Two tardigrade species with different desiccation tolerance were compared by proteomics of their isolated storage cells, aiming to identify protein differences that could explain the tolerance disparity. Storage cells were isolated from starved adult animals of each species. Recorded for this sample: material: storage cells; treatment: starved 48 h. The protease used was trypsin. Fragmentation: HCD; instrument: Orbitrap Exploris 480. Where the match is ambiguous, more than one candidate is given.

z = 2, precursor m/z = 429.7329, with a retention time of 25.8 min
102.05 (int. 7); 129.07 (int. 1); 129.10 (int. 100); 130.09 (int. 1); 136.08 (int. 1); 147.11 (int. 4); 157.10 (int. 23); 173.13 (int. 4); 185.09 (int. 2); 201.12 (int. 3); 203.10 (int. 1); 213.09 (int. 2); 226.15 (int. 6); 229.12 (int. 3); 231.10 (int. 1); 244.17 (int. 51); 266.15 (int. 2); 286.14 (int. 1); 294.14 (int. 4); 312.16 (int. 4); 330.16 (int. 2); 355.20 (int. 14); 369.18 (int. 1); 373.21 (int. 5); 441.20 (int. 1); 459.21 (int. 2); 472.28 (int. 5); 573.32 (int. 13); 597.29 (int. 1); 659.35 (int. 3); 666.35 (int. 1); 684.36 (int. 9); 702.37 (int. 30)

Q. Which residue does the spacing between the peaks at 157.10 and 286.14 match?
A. That is a gap of 129.04, so it matches glutamate (E) (residue mass 129.04).

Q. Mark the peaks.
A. y1 +K at 147.11; y2 +P at 244.17; y3 +E at 373.21; y4 +V at 472.28; y5 +T at 573.32; y6 +E at 702.37; b2 +GV at 157.10; b3 +E at 286.14; y1-NH3 at 130.09; y2-H2O at 226.15; y3-H2O at 355.20; y6-H2O at 684.36; b4-H2O at 369.18; b6-H2O at 597.29; a2 at 129.10; internal TV-CO at 173.13; internal TV at 201.12; internal ET-CO at 203.10; internal ET-H2O at 213.09; internal VE at 229.12; internal ET at 231.10; internal VET-H2O at 312.16; internal VET at 330.16; internal ETVE at 459.21; imm(E) at 102.05

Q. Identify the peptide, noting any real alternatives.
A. GVETVEPK 0.99

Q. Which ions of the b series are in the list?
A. b2 and b3.

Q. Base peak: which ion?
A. The peak at m/z 129.10 comes from a2, that is, the first 2 residues (GV), charge 1+, minus CO.